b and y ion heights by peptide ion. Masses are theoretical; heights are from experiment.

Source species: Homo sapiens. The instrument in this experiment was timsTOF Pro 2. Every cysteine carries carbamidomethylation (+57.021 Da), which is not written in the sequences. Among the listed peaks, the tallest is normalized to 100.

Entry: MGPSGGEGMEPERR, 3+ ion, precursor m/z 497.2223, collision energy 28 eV
279.161 (8.9) y4^2
286.122 (4.1) b3
331.220 (8.6) y2
343.683 (4.3) y5^2
409.203 (1.1) y6^2
437.714 (23.7) y7^2
460.263 (2.1) y3
502.235 (2.6) y8^2
530.746 (7.4) y9^2
557.315 (15.5) y4
559.256 (47.1) y10^2
602.772 (100.0) y11^2
616.240 (1.0) b7
651.299 (24.8) y12^2
673.261 (2.0) b8
679.810 (25.2) y13^2
686.358 (3.6) y5
804.302 (1.0) b9
817.398 (1.5) y6
874.420 (1.0) y7
1003.463 (2.1) y8
1030.397 (4.4) b11
1060.484 (3.7) y9
1117.505 (1.2) y10

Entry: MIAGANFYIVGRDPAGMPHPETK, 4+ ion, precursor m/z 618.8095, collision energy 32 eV
373.190 (32.1) b4
474.256 (100.0) y4
532.763 (52.8) y10^2
611.315 (61.3) y5
668.327 (18.9) y12^2
696.838 (9.4) y13^2
708.367 (31.1) y6
746.372 (9.4) y14^2
753.382 (34.9) b14^2
802.914 (35.8) y15^2
868.402 (22.6) b8
884.446 (35.8) y16^2
957.980 (56.6) y17^2
1015.002 (10.4) y18^2
1064.519 (48.1) y10

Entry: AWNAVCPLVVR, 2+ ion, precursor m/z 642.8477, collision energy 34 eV
258.124 (68.3) b2
274.187 (20.8) y2
372.167 (70.8) b3
373.256 (34.2) y3
443.204 (30.8) b4
486.340 (10.0) y4
542.272 (8.3) b5
583.393 (65.0) y5
743.423 (67.5) y6
842.492 (70.0) y7
913.529 (45.8) y8
1027.572 (100.0) y9

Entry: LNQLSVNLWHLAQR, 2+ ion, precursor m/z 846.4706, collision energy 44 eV
303.178 (100.0) y2
356.193 (65.5) b3
374.215 (93.1) y3
469.277 (43.7) b4
487.299 (37.9) y4
556.309 (11.5) b5
624.358 (83.9) y5
655.377 (16.1) b6
769.420 (37.9) b7
810.437 (17.2) y6
882.504 (39.1) b8
923.521 (46.0) y7
1037.564 (11.5) y8
1068.584 (24.1) b9
1136.632 (13.8) y9
1205.643 (46.0) b10
1223.664 (43.7) y10
1318.727 (57.5) b11
1336.748 (26.4) y11
1464.807 (12.6) y12
1517.822 (24.1) b13

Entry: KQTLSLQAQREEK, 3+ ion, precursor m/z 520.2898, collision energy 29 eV
501.272 (100.0) y8^2
544.788 (14.3) y9^2
558.325 (15.7) b5
561.299 (17.1) y4
601.330 (95.7) y10^2
651.854 (48.6) y11^2
689.358 (35.7) y5
715.884 (14.3) y12^2
760.395 (18.6) y6
799.467 (82.9) b7
888.453 (72.9) y7
1001.537 (31.4) y8
1088.569 (54.3) y9

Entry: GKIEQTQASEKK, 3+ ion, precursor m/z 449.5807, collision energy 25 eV
275.208 (57.5) y2
281.663 (28.8) y5^2
299.208 (16.2) b3
404.250 (35.0) y3
428.250 (13.7) b4
460.246 (57.5) y8^2
491.282 (78.8) y4
524.767 (75.0) y9^2
556.309 (53.8) b5
562.320 (60.0) y5
581.309 (100.0) y10^2
657.357 (53.8) b6
690.378 (47.5) y6
791.426 (13.7) y7
919.484 (65.0) y8

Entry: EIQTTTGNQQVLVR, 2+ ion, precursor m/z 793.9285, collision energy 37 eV
274.187 (20.4) y2
371.193 (30.7) b3
387.271 (75.9) y3
472.240 (33.6) b4
486.340 (31.4) y4
573.288 (40.1) b5
614.398 (44.5) y5
674.336 (17.5) b6
742.457 (7.3) y6
856.500 (27.0) y7
913.521 (100.0) y8
973.458 (34.3) b9
1014.569 (34.3) y9
1101.517 (34.3) b10
1115.617 (60.6) y10
1216.664 (67.1) y11
1344.723 (40.9) y12

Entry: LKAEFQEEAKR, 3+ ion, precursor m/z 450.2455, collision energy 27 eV
303.214 (44.8) y2
374.251 (100.0) y3
442.266 (10.3) b4
454.235 (24.3) y7^2
503.294 (41.1) y4
518.757 (71.0) y8^2
554.275 (47.7) y9^2
618.323 (44.8) y10^2
632.336 (32.7) y5
760.395 (44.8) y6
907.463 (51.4) y7
1036.506 (11.2) y8
1107.543 (18.7) y9

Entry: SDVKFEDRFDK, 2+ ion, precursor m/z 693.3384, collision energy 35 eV
262.140 (20.3) y2
565.309 (18.8) y4
577.298 (79.7) b5
680.336 (100.0) y5
956.447 (18.8) y7
1084.542 (75.3) y8

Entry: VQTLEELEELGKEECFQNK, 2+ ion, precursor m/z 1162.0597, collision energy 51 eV
442.266 (78.3) b4
536.283 (60.9) y4
696.313 (100.0) y5
700.351 (80.4) b6
825.356 (23.9) y6
954.399 (60.9) y7
1139.515 (23.9) y9
1184.604 (23.9) b10
1252.599 (47.8) y10
1498.764 (80.4) b13
1623.768 (26.1) y13

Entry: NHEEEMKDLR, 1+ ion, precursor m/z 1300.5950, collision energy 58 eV
288.203 (76.5) y2
639.237 (100.0) b5
662.365 (94.1) y5
920.451 (82.4) y7
1013.399 (38.2) b8
1126.483 (58.8) b9

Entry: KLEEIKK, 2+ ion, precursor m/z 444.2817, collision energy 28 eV
242.186 (67.1) b2
275.208 (43.1) y2
371.229 (39.0) b3
388.292 (36.3) y3
500.271 (15.8) b4
517.334 (28.1) y4
613.356 (100.0) b5
646.377 (47.9) y5
741.451 (31.5) b6
759.461 (84.9) y6

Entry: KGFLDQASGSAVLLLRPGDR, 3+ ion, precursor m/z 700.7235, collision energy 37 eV
357.206 (70.4) y6^2
444.220 (73.2) y4
446.276 (18.3) b4
561.303 (60.5) b5
598.859 (67.6) y11^2
670.886 (100.0) y13^2
694.383 (63.4) b14^2
706.404 (33.8) y14^2
760.399 (14.1) b7
770.434 (50.7) y15^2
827.947 (15.5) y16^2
847.431 (38.0) b8
884.489 (38.0) y17^2
958.023 (15.5) y18^2
963.526 (97.2) b19^2
986.534 (90.1) y19^2
1062.521 (66.2) b11

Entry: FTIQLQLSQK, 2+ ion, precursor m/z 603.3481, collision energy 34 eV
249.123 (63.3) b2
362.203 (32.2) y3
362.207 (30.0) b3
475.287 (67.8) y4
490.266 (41.1) b4
603.346 (100.0) y5
603.350 (53.3) b5
716.430 (80.0) y6
844.489 (33.3) y7
844.493 (27.8) b7
957.573 (63.3) y8
1058.620 (57.8) y9